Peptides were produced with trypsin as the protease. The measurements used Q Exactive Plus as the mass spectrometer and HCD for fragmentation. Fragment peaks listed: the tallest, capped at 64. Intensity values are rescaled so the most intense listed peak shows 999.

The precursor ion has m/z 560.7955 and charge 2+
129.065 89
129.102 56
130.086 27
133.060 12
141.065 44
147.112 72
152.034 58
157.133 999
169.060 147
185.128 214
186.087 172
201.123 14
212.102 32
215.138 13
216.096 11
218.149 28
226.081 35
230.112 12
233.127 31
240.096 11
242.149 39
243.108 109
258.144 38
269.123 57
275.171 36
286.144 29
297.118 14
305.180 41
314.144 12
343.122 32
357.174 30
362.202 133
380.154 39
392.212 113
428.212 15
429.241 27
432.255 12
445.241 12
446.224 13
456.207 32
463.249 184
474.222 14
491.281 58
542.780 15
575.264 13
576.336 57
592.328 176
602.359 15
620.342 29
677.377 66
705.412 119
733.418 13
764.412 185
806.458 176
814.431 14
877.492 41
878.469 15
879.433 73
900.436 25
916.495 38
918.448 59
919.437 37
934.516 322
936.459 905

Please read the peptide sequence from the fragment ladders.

The precursor at m/z 560.7955 with charge 2+ has a neutral mass of 1119.576 Da.

Here is the y series, read from the C-terminus and starting from water plus a proton (19.018):
y1 147.112: +128.094 = K
y2 275.171: +128.059 = Q
y3 362.202: +87.031 = S
y4 463.249: +101.047 = T
y5 576.336: +113.087 = L/I
y6 677.377: +101.041 = T
y7 764.412: +87.035 = S
y8 879.433: +115.021 = D
y9 936.459: +57.026 = G
Subtracting the last y ion from MH+: 184.12 = a gap that may be A + L/I (this step gives no order)

b series from the N-terminal end, starting value H+ (1.007):
b2 185.128: +184.121 = a gap that may be A + L/I (this step gives no order)
b3 242.149: +57.021 = G
b4 357.174: +115.025 = D

Partial sequence: {184.121}GDSTLTSQK. Any L could be I.

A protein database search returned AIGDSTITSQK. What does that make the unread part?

The gap of 184.121 is AI, calculated 184.121.
The peptide's calculated mass is 1119.577 Da.

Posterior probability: 99%
Explained peaks:
- y1, 147.112
- y2, 275.171
- y3, 362.202
- y4, 463.249
- y5, 576.336
- y6, 677.377
- y7, 764.412
- y8, 879.433
- y9, 936.459
- b2, 185.128
- b3, 242.149
- b4, 357.174
- y1-H2O, 129.102
- y1-NH3, 130.086
- y2-NH3, 258.144
- y4-H2O, 445.241
- y4-NH3, 446.224
- y9-H2O, 918.448
- y9-NH3, 919.437
- a2, 157.133
- internal TI, 215.138
- internal SQ, 216.096